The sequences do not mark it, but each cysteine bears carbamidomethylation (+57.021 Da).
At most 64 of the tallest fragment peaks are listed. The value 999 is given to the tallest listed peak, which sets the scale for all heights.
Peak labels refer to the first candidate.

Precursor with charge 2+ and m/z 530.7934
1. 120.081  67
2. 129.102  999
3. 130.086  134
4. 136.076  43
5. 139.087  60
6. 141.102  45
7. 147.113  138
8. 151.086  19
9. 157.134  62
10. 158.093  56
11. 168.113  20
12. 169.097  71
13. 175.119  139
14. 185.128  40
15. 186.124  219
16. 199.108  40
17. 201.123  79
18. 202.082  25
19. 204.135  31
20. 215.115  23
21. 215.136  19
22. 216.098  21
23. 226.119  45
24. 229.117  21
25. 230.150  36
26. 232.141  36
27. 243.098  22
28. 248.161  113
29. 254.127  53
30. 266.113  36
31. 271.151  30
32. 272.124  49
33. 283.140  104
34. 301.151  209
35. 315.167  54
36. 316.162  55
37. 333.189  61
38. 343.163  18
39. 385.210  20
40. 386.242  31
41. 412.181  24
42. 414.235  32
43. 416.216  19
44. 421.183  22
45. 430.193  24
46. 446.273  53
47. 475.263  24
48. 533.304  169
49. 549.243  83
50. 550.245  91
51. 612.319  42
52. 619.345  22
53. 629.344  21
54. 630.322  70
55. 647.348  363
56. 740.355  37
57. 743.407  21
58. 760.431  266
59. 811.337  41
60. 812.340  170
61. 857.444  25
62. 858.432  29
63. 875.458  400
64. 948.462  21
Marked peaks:
875.458  y8
647.348  y6
760.431  y7
186.124  b2
301.151  b3
533.304  y5
175.119  y1
283.140  b3-H2O
201.123  int SL
169.097  b2-NH3
630.322  y6-NH3
333.189  y3
158.093  y1-NH3
316.162  y3-NH3
315.167  int INS
446.273  y4
232.141  y2
414.235  b4
386.242  a4
858.432  y8-NH3
857.444  y8-H2O
202.082  int NS
430.193  int DINS
215.115  y2-NH3
229.117  int DI
743.407  y7-NH3
168.113  b2-H2O
416.216  int NSLT
343.163  int DIN
Candidate: GKDINSLTGR (0.99)
Formula: C43H77N15O16 | Calculated monoisotopic mass: 1059.5673 Da | Matched intensity: 50% | Bonds covered: 8 of 9 | Species: Treponema denticola | Stretches of unproven order: G1-K2

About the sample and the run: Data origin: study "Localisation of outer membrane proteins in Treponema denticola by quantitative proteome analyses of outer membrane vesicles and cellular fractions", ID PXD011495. Organism: Treponema denticola ATCC 35405. Experimental condition: strain: ATCC 35405. The proteins underwent trypsin digestion. The fragmentation method was HCD, and the measurements were made on Q Exactive.